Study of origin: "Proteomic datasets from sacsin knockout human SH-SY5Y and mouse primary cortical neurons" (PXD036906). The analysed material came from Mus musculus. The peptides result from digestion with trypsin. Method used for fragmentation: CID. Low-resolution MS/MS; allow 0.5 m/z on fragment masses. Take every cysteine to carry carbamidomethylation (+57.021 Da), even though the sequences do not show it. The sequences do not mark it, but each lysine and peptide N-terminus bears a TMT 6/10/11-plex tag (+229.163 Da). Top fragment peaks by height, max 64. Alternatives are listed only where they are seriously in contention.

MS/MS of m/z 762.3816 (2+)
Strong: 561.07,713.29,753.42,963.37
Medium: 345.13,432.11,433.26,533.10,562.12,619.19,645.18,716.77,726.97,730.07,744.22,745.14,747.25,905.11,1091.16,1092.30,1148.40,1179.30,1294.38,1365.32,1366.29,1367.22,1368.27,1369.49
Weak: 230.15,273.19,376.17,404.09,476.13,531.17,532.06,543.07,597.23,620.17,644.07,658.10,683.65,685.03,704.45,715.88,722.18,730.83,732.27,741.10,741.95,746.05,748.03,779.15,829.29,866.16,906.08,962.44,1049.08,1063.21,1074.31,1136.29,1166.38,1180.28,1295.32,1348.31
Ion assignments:
376.17 y_1
433.26 y_2
619.19 y_3
779.15 y_4
866.16 y_5
963.37 y_6
1092.30 y_7
1179.30 y_8
345.13 b_1
432.11 b_2
561.07 b_3
658.10 b_4
905.11 b_6
1091.16 b_7
1148.40 b_8
543.07 b_3-18
404.09 a_2
533.10 a_3
753.42 precursor-18^2+
562.12 b_3 13C
620.17 y_3 13C
906.08 b_6 13C
1180.28 y_8 13C
Plausible peptides:
* DSEPSCWGK - 0.99
Calculated mass: 1522.7492 Da; Mass error: -0.3 ppm; Intensity explained: 60%; Source protein: Plakophilin-4 (Pkp4, Q68FH0); Protein positions: 779-787; Organism: Mus musculus